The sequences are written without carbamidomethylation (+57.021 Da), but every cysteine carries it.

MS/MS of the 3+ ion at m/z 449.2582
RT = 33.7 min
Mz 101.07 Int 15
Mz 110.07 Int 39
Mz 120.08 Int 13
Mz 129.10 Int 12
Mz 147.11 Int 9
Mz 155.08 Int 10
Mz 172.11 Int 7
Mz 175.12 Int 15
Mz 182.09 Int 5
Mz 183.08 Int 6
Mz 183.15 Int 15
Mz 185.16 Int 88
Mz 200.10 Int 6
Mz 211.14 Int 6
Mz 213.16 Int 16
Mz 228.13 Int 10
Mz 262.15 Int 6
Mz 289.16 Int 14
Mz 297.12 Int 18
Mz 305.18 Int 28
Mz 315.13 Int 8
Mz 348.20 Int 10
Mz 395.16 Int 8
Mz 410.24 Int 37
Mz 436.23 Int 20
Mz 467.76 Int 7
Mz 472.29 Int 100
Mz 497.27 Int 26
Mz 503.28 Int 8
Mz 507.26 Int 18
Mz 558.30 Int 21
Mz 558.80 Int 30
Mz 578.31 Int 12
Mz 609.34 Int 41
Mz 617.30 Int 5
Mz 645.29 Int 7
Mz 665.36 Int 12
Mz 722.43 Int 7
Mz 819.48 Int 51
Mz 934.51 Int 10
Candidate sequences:
1. LVQADPIHPISR | 99%
PTMs: none
Precursor mass error: +1.0 ppm
Intensity explained: 75%
Backbone bonds with an ion: 9 of 11
From protein: DUF2332 domain-containing protein (RAM_05580, A0A9R0NS40)
Residues: 62-73
Species: Amycolatopsis mediterranei
Measured neutral mass: 1344.753 Da
Annotated peaks: 101.07: Imm-Q; 110.07: Imm-H; 172.11: int. QA-CO; 175.12: y1; 183.15: int. PI-CO; 185.16: a2; 200.10: int. QA; 211.14: int. PI; 213.16: b2; 228.13: y4-NH3 2+; 262.15: y2; 305.18: y5 2+; 315.13: int. QAD; 348.20: int. PIH; 410.24: y7 2+; 467.76: y8 2+; 472.29: y4; 503.28: y9 2+; 558.30: y10-H2O 2+; 558.80: y10-NH3 2+; 609.34: y5; 722.43: y6; 819.48: y7; 934.51: y8

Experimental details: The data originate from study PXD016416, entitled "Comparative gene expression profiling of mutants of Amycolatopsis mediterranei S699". The sample was sourced from Amycolatopsis mediterranei S699. Sample conditions: material: cells. Proteolysis was carried out with trypsin. Spectra from Q Exactive.